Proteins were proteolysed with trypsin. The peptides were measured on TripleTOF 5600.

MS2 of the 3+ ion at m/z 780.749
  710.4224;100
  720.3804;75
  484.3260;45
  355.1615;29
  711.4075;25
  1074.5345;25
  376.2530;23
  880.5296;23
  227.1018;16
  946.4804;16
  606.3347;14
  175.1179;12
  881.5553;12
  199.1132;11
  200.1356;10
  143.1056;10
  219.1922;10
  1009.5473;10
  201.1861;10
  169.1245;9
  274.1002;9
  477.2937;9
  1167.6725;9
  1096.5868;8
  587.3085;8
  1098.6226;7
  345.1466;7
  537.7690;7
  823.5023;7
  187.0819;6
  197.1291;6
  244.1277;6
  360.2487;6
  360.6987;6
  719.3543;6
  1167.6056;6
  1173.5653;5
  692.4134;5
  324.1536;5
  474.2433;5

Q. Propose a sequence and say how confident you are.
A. {"[iTRAQ8plex]-ATENPEQVASEGLPEPVLR": "high"}

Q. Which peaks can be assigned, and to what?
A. y6 710.4224, b4 720.3804, y4 484.3260, int. PEQ 355.1615, b7 1074.5345, b1 376.2530, y8 880.5296, int. PE 227.1018, b6 946.4804, b3 606.3347, y1 175.1179, b2 477.2937, y10 1096.5868, y7 823.5023, int. PV 197.1291, y6-H2O 692.4134, int. PEP 324.1536

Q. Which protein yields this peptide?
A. Large ribosomal subunit protein uL4m (MRPL4, Q9BYD3), residues 31 to 49.

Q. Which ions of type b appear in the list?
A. b1, b2, b3, b4, b6 and b7.